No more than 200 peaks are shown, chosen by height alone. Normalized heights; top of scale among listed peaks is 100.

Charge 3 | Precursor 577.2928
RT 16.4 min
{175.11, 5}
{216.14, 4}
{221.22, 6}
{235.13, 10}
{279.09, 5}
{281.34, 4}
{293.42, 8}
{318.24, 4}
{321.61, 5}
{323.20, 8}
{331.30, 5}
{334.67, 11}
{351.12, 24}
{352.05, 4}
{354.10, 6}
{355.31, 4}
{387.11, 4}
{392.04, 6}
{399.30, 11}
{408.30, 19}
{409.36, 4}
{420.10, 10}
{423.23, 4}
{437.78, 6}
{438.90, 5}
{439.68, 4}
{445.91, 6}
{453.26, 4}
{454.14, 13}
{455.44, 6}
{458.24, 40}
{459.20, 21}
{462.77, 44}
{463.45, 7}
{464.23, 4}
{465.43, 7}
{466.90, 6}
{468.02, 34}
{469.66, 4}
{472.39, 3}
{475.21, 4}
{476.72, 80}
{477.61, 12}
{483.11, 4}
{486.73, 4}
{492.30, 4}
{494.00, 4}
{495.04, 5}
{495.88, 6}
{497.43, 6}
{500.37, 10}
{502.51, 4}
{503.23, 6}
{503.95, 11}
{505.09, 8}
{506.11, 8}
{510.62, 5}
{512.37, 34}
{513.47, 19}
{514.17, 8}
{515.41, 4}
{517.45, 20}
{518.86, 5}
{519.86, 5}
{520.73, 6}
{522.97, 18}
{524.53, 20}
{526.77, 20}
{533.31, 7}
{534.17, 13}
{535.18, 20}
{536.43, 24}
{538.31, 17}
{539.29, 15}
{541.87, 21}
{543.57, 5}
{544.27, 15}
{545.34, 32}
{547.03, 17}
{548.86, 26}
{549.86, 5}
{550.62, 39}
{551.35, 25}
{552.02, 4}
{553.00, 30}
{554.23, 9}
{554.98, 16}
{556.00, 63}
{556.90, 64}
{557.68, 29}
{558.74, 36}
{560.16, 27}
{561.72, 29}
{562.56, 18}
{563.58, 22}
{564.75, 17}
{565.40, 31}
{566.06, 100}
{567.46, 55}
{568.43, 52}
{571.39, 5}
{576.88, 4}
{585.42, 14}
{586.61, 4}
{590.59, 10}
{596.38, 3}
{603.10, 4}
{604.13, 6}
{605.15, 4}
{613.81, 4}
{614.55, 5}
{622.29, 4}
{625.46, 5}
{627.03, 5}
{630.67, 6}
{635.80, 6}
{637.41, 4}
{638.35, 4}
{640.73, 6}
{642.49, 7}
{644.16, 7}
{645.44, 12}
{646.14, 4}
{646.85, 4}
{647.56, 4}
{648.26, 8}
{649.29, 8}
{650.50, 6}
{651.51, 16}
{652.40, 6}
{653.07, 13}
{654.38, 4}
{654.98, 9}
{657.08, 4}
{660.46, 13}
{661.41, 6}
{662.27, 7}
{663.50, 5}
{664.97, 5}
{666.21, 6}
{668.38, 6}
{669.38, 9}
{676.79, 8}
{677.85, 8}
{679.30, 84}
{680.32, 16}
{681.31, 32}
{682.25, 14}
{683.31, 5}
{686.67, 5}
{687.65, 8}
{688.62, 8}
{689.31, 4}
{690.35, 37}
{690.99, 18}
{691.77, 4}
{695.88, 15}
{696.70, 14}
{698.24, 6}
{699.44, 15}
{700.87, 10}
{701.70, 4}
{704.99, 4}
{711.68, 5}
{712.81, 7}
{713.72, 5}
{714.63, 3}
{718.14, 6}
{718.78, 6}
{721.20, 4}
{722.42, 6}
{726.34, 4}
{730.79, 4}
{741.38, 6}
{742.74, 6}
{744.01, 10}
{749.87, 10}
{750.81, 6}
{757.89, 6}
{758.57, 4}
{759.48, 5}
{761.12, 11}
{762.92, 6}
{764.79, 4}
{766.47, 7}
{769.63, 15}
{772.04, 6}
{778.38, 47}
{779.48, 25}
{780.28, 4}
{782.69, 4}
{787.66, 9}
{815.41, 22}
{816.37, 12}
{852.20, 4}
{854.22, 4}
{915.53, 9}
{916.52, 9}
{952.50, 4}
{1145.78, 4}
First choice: RH(cam)PHTEHVQQTFR, probability 45%; or (cam)-RHPHTEHVQQTFR, probability 40%
Too few site-determining ions to place the modification firmly.
Protein match: Heat shock protein beta-7 (Hspb7, P35385) | Protein positions: 152-164 | Species: Mus musculus
Ion assignments for the leading candidate: 175.11 is y1; 351.12 is b2; 352.05 is b2 isotope; 408.30 is b6++; 423.23 is y3; 458.24 is y7++; 476.72 is b7++; 522.97 is y8++; 551.35 is y4; 585.42 is b4; 586.61 is b4 isotope; 590.59 is b9++; 679.30 is y5; 680.32 is y5 isotope; 690.35 is y11++; 778.38 is y6 or b12++; 787.66 is y12++; 815.41 is b6; 816.37 is b6 isotope; 915.53 is y7; 952.50 is b7

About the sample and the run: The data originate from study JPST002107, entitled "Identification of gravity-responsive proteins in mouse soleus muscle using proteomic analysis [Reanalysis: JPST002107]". The material is from Mus musculus. For digestion, trypsin was used. The peptides were measured on LTQ Orbitrap Elite. Fragment masses are of low resolution, good to about 0.5 m/z.